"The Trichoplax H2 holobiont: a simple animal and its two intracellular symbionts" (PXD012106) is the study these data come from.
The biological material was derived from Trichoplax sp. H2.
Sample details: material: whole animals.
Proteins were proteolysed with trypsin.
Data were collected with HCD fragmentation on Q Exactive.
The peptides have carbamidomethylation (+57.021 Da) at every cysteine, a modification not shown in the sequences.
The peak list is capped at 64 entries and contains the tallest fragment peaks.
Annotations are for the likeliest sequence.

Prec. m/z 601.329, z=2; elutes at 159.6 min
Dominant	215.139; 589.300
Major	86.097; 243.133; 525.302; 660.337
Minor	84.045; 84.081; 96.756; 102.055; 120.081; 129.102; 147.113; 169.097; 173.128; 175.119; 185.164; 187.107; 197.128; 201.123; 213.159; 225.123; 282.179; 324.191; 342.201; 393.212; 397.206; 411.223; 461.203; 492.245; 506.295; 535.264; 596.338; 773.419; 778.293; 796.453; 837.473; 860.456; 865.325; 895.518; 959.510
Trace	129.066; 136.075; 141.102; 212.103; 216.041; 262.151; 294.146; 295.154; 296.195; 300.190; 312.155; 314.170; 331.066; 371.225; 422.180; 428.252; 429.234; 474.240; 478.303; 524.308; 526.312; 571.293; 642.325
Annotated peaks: {"y1 +K": 147.11, "y2 +M[Oxidation]": 294.15, "y4 +PT": 492.25, "y5 +P": 589.30, "y5++": 295.15, "y6 +A": 660.34, "y7 +L": 773.42, "y8 +S": 860.46, "b2 +EI": 243.13, "b3 +V": 342.20, "b4 +S": 429.23, "y1-H2O": 129.10, "y4-CH4SO": 428.25, "y4-H2O": 474.24, "y5-CH4SO": 525.30, "y5-H2O": 571.29, "y6-CH4SO": 596.34, "y6-H2O": 642.33, "y8-CH4SO": 796.45, "y9-CH4SO": 895.52, "b2-H2O": 225.12, "b3-H2O": 324.19, "b4-H2O": 411.22, "b5-H2O": 524.31, "a1": 102.06, "a2": 215.14, "AP-CO internal": 141.10, "AP internal": 169.10, "SL-CO internal": 173.13, "IV-CO internal": 185.16, "VS internal": 187.11, "SL internal": 201.12, "IV internal": 213.16, "LAP internal": 282.18, "IVS internal": 300.19, "VSLA internal": 371.23, "imm. E-H2O": 84.05, "imm. K-NH3": 84.08, "imm. L/I": 86.10}
Candidates, best first: {"EIVSLAPPTM[Oxidation]K": "confident, 99%"}
PTMs: oxidation on M10 | Elemental formula: C53H92N12O17S | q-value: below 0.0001 | Measured neutral mass: 1200.643 Da